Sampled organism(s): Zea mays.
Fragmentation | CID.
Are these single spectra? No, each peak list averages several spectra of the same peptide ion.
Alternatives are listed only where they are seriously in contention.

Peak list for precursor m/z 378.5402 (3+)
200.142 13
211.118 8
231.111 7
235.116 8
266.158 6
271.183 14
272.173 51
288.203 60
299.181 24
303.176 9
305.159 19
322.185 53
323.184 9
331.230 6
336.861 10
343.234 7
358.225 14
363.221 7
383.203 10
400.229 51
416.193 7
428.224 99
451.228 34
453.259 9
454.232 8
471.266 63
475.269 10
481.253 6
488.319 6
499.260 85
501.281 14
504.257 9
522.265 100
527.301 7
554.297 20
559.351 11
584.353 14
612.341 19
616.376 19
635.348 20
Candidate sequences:
- RAAEALAEFR (99%)
Molecular formula: C49H80N16O15
Calculated monoisotopic mass: 1132.5989 Da
Bond coverage: 6 of 9
Annotated peaks:
y2	322.19
y3	451.23
y4	522.27
y5	635.35
b3	299.18
b4	428.22
b5	499.26
b6	612.34
y2-NH3	305.16
y4-H2O	504.26
b2-NH3	211.12
b5-H2O	481.25
a3	271.18
a4	400.23
a5	471.27
a6	584.35
y2+i	323.18